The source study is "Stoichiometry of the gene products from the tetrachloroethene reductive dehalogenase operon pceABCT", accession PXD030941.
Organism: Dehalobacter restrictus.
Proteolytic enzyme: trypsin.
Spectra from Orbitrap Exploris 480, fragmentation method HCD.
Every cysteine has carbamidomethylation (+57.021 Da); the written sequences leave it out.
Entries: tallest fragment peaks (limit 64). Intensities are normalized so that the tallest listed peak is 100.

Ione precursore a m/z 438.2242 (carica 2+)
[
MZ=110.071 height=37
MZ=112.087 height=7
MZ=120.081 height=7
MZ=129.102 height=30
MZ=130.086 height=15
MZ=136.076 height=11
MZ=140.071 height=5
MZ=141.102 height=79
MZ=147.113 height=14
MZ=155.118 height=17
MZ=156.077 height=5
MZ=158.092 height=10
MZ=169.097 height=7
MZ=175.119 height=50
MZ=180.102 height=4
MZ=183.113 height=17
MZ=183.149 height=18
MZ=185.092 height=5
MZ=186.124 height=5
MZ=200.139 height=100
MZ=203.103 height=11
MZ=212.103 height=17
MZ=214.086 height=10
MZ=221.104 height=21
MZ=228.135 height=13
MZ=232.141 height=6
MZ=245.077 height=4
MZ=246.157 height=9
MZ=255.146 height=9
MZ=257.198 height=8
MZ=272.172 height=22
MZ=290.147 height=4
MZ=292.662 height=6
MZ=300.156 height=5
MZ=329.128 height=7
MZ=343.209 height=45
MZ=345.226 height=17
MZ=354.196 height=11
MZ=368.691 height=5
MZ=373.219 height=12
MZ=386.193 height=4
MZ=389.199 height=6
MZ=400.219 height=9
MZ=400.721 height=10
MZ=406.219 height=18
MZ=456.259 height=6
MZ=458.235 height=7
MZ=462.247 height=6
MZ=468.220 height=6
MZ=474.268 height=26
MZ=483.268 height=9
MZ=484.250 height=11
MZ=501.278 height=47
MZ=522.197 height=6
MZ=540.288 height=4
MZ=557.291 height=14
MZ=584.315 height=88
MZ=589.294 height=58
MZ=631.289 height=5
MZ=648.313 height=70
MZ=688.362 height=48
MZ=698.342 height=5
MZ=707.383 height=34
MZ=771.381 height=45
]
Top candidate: NIM[+15.9949]QTPR - 99%
Elemental formula: C35H62N12O12S | Precursor mass error: +0.9 ppm | Explained intensity: 37% | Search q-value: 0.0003 | Protein's organism: Dehalobacter restrictus | Order not shown by the fragments: N1-I2
Fragment matches: {"112.09": "imm. R-17", "158.09": "y1-17", "175.12": "y1", "200.14": "a2", "228.14": "b2", "255.15": "y2-17", "272.17": "y2", "373.22": "y3", "483.27": "y4-18", "484.25": "y4-17", "501.28": "y4", "584.32": "y5-64", "631.29": "y5-17", "648.31": "y5"}